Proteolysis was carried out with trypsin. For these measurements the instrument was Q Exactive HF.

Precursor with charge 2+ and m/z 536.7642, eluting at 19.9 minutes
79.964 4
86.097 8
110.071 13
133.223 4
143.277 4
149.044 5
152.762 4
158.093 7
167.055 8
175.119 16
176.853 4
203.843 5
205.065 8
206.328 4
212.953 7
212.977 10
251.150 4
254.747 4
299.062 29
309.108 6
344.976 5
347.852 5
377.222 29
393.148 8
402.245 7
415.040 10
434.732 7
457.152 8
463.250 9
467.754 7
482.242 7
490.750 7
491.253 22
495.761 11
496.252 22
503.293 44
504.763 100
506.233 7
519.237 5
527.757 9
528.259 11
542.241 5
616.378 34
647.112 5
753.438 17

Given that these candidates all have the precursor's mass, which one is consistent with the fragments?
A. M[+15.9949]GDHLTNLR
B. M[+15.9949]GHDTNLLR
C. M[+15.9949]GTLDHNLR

A (M[+15.9949]GDHLTNLR). Matched b and y ions stand at 10 for A, 6 for B and 5 for C.

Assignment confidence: secure, 99%
Identified fragments:
86.097  imm(L/I)
110.071  imm(H)
158.093  y1-NH3
175.119  y1
205.065  b2
251.150  HL internal
377.222  y6^2
402.245  y3
434.732  y7^2
457.152  b4
463.250  y8^2
503.293  y4
504.763  precursor-CH4SO^2
506.233  b5-CH4SO
527.757  precursor-H2O^2
528.259  precursor-H2O^2 isotope
616.378  y5
753.438  y6